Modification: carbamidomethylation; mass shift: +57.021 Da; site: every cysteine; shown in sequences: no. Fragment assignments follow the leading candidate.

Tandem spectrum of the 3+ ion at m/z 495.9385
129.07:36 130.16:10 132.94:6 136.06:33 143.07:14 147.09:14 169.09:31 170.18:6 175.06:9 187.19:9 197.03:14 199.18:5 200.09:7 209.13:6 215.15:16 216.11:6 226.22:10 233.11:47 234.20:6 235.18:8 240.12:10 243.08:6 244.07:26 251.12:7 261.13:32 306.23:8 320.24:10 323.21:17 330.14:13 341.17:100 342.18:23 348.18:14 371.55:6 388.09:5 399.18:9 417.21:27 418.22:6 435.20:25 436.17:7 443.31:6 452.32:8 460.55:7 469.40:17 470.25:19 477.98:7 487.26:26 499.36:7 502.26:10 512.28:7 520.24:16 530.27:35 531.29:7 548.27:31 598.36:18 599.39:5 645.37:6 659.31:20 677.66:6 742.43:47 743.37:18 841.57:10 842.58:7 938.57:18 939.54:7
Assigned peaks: y1 147.09 | y3 341.17 | y4 469.40 | y4++ 235.18 | y5 598.36 | y7 742.43 | y8 841.57 | y9 938.57 | y9++ 470.25 | b2 261.13 | b3 348.18 | b4 435.20 | b5 548.27 | b6 645.37 | y1-H2O 129.07 | y4-NH3 452.32 | b2-H2O 243.08 | b3-H2O 330.14 | b4-H2O 417.21 | b5-H2O 530.27 | a2 233.11 | a3 320.24 | a5 520.24 | y2 or b2-NH3 244.07 | y3-H2O or b6++ 323.21 | immonium Y 136.06 | b4-H2O isotope 418.22 | b4 isotope 436.17 | b5-H2O isotope 531.29 | y5 isotope 599.39 | y7 isotope 743.37 | y8 isotope 842.58 | y9 isotope 939.54
Ranking:
1. PYSSIPVGSEKPPK (very strong, 99%)
PTMs: none
Precursor mass error: +4.2 ppm
Matched intensity: 68%
Cleavages seen: 10 of 13
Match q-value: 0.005
Order not shown by the fragments: P1-Y2, G8-S9

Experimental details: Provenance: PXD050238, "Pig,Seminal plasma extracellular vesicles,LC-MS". Source species: Sus scrofa domesticus. Extracellular vesicles isolated from seminal plasma by differential ultracentrifugation and 0.22 µm filtration; lysed in 8 M urea, reduced, alkylated, trypsin-digested by FASP; C18 nano-LC with 12-step separation on Orbitrap Fusion, data-dependent MS/MS. Experimental condition: strain: Yorkshire; material: seminal plasma extracellular vesicles; extract: ultracentrifugation-isolated vesicles, urea lysis, FASP trypsin digest. The enzyme used for digestion was trypsin. Acquired on Orbitrap Fusion with HCD. Fragment m/z values are accurate only to about 0.5.